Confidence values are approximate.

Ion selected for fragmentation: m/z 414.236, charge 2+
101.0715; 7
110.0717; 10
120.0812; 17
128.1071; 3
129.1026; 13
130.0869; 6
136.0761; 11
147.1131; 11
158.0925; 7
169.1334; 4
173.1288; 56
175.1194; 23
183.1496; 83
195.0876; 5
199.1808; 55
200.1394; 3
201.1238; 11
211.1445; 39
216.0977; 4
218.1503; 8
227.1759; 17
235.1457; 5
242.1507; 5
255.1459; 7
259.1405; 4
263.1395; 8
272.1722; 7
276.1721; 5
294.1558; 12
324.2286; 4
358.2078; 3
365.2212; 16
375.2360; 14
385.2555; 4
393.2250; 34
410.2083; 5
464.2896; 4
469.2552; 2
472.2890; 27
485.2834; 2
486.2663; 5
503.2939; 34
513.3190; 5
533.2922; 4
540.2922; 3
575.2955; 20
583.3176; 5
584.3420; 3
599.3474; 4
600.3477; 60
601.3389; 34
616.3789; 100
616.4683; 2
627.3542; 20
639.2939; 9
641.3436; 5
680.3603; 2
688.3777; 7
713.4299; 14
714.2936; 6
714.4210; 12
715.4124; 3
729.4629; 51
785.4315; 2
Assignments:
mz,ion
147.1131,y1 +K
218.1503,y2 +A
365.2212,y3 +F
464.2896,y4 +V
627.3542,y5 +Y
201.1238,b2 +TV
129.1026,y1-18
130.0869,y1-17
200.1394,y2-18
173.1288,a2
120.0812,imm. F
136.0761,imm. Y
First choice: TVYVFAK (confidence 0.80); or another sequence or form (confidence 0.20)
Precursor neutral mass: 826.457 Da

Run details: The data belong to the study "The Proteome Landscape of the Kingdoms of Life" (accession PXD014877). The peptides result from digestion with trypsin. Data were collected with HCD fragmentation on Q Exactive.